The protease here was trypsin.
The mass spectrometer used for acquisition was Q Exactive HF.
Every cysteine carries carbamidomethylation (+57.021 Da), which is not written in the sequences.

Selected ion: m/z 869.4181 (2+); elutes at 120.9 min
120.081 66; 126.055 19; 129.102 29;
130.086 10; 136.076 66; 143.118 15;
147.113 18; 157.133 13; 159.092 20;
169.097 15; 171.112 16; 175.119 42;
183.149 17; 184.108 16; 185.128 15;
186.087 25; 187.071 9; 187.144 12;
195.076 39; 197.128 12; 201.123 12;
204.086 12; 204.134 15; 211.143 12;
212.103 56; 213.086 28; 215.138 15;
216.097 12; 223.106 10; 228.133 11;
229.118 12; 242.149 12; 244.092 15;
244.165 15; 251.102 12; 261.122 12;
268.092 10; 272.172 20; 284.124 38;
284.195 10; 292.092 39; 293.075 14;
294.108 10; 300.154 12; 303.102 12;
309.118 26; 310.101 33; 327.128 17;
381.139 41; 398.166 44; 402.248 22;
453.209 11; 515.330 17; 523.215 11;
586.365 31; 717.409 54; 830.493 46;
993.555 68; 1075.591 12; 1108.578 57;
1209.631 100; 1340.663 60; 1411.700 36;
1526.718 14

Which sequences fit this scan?
NPDAMTDYLMAIVGAR 99%

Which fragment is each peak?
imm Y: 136.076
internal AI-CO: 157.133
y1: 175.119
a2: 184.108
internal AI: 185.128
internal DA: 187.071
b2-NH3: 195.076
b2: 212.103
internal PD: 213.086
internal VGA: 228.133
internal PDA: 284.124
internal AIV: 284.195
b3-H2O: 309.118
b3-NH3: 310.101
b3: 327.128
b4-NH3: 381.139
b4: 398.166
y4: 402.248
y5: 515.330
y6: 586.365
y7: 717.409
y8: 830.493
y9: 993.555
y10: 1108.578
y11: 1209.631
y12: 1340.663
y13: 1411.700
y14: 1526.718